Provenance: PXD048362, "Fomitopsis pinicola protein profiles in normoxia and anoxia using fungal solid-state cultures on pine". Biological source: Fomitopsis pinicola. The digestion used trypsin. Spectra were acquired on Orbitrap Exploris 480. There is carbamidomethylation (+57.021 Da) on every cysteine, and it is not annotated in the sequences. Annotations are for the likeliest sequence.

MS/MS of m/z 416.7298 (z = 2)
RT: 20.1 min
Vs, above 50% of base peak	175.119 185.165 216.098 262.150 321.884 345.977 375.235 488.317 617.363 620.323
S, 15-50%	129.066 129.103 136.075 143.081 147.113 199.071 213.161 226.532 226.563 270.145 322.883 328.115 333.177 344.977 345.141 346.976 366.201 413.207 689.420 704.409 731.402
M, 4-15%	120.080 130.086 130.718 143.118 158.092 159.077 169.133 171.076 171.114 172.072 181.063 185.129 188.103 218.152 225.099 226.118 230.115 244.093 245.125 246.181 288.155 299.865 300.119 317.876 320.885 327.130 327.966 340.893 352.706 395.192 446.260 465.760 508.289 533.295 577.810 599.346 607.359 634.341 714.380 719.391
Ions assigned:
- y1 +R, 175.119
- y2 +S, 262.150
- y3 +I, 375.235
- y4 +L, 488.317
- y5 +E, 617.363
- y6 +N, 731.402
- y6 2+, 366.201
- b2 +TN, 216.098
- b3 +E, 345.141
- y1-NH3, 158.092
- y2-NH3, 245.125
- y5-H2O, 599.346
- y6-NH3, 714.380
- b2-NH3, 199.071
- b3-H2O, 327.130
- b3-NH3, 328.115
- a2, 188.103
Rank 1: TNELISR
Reliability: 99%
Elemental formula: C34H61N11O13
Precursor mass error: +0.0 ppm
Explained intensity: 35%
Bonds covered: 6 of 6
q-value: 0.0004
Measured neutral mass: 831.445 Da